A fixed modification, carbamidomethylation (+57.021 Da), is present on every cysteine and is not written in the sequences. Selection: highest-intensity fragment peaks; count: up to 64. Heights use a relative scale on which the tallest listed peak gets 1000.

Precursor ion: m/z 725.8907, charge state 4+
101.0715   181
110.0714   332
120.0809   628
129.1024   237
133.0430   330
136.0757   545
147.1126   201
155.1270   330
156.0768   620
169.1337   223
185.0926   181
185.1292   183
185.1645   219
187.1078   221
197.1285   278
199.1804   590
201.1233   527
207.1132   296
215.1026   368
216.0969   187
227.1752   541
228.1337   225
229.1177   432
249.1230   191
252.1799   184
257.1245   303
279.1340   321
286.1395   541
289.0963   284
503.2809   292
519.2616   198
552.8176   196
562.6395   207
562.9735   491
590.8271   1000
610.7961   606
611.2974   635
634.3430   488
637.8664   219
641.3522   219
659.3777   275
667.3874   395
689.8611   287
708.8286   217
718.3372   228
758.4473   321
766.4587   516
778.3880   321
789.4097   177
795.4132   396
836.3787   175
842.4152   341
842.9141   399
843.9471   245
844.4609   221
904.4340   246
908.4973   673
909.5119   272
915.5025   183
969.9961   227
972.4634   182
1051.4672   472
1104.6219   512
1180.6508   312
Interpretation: IFSHPNVLPVLGACQSPPAPHPTLITH
How sure: 99%
Calculated monoisotopic mass: 2899.5167 Da | Cleavages seen: 12 of 26 | Protein match: Scaffold protein ILK (ILK, Q13418) | Protein positions: 244-270 | Species: Homo sapiens | Precursor neutral mass: 2899.534 Da
Annotated peaks: [(101.0715, "Imm-Q"), (110.0714, "Imm-H"), (120.0809, "Imm-F"), (133.0430, "Imm-C(cam)"), (156.0768, "y1"), (257.1245, "y2"), (289.0963, "internal GAC"), (503.2809, "b9^2+"), (519.2616, "y14^3+"), (552.8176, "b10^2+"), (590.8271, "y11^2+"), (634.3430, "y12^2+"), (637.8664, "b12^2+"), (689.8611, "y13-17^2+"), (778.3880, "y14^2+"), (795.4132, "b7"), (842.4152, "y16^2+"), (842.9141, "y16^2+ iso1"), (908.4973, "b8"), (915.5025, "y8"), (1104.6219, "b10"), (1180.6508, "y11")]

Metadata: Sample species: Homo sapiens. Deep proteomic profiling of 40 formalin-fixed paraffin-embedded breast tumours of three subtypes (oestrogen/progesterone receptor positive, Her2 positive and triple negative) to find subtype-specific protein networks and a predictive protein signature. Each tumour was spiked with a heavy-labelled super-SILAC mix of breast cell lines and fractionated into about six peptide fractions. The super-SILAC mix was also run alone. Sample details: material: breast tumour tissue (FFPE) spiked with super-SILAC mix. Ions fragmented via HCD.